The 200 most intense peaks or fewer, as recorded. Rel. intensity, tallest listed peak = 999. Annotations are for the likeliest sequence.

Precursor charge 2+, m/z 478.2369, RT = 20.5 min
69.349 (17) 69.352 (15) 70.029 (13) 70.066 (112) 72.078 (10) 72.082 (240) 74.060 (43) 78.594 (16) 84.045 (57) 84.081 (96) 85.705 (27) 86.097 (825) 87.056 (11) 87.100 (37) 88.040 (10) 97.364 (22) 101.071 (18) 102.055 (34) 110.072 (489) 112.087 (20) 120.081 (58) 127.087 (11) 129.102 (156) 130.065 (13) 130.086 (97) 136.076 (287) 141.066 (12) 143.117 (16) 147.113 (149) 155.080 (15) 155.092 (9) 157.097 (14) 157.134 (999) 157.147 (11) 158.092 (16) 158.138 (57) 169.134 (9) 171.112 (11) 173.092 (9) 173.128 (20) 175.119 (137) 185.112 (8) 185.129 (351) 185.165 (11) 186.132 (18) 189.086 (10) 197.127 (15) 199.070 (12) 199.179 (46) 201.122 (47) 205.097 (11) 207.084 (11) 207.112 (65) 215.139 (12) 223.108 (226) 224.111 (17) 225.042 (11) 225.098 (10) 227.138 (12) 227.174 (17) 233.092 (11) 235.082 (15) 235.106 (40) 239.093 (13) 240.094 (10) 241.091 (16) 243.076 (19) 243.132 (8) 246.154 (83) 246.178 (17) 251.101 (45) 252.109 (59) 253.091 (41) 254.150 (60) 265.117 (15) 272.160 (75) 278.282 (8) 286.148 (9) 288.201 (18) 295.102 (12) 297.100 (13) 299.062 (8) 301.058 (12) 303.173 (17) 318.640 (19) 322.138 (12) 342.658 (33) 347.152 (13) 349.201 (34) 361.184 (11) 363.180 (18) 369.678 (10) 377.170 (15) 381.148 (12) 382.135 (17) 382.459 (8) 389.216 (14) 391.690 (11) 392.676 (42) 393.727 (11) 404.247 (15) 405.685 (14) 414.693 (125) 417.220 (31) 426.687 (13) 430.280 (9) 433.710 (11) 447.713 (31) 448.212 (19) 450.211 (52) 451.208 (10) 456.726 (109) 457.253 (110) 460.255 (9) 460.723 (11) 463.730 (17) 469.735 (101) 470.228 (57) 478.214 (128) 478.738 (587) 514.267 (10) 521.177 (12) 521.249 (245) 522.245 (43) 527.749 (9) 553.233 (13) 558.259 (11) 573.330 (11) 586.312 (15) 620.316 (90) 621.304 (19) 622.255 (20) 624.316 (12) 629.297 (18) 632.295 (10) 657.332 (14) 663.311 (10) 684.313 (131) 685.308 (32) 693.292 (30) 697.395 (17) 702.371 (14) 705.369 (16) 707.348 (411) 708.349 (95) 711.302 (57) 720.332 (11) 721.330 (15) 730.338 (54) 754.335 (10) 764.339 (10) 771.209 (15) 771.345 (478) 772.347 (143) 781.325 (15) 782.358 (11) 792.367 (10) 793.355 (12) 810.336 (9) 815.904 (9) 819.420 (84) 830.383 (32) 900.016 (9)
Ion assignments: 175.119 (y(1)), 303.173 (y(2)), 450.211 (y(3)), 521.249 (y(4)), 684.313 (y(5)), 342.658 (y(5)++), 771.345 (y(6)), 185.129 (b(2)), 272.160 (b(3)), 158.092 (y(1)-NH3), 286.148 (y(2)-NH3), 457.253 (y(4)-CH4SO), 620.316 (y(5)-CH4SO), 707.348 (y(6)-CH4SO), 377.170 (y(6)-H2O++), 433.710 (y(7)-H2O++), 254.150 (b(3)-H2O), 157.134 (a(2)), 173.128 (int(LS-CO)), 201.122 (int(LS)), 207.112 (int(YA-CO)), 223.108 (int(SY-CO)), 233.092 (int(SY-H2O)), 235.106 (int(YA)), 251.101 (int(SY)), 322.138 (int(SYA)), 84.045 (Q-NH3 immonium), 86.097 (L/I immonium), 101.071 (Q immonium), 112.087 (R-NH3 immonium), 136.076 (Y immonium), 87.100 (L/I immonium iso1), 158.138 (a(2) iso1), 186.132 (b(2) iso1), 224.111 (int(SY-CO) iso1), 708.349 (y(6)-CH4SO iso1), 772.347 (y(6) iso1)
Sequences that fit: {"ALSYAM(ox)QR": "near certain, 99%"}
PTMs: oxidation on M6 | Chemical formula: C40H66N12O13S | Theoretical neutral mass: 954.4593 Da | Precursor mass error: -0.1 ppm | Intensity explained: 54% | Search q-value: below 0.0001 | Neutral mass: 954.459 Da | Residues whose order the peaks leave open: A1-L2

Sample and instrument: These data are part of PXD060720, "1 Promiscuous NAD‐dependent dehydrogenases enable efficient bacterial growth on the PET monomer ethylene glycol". Sampled organism(s): Paracoccus denitrificans SD1. Experimental condition: material: cells. Digestion protease: trypsin. The fragmentation method was HCD, and the measurements were made on Orbitrap Exploris 480.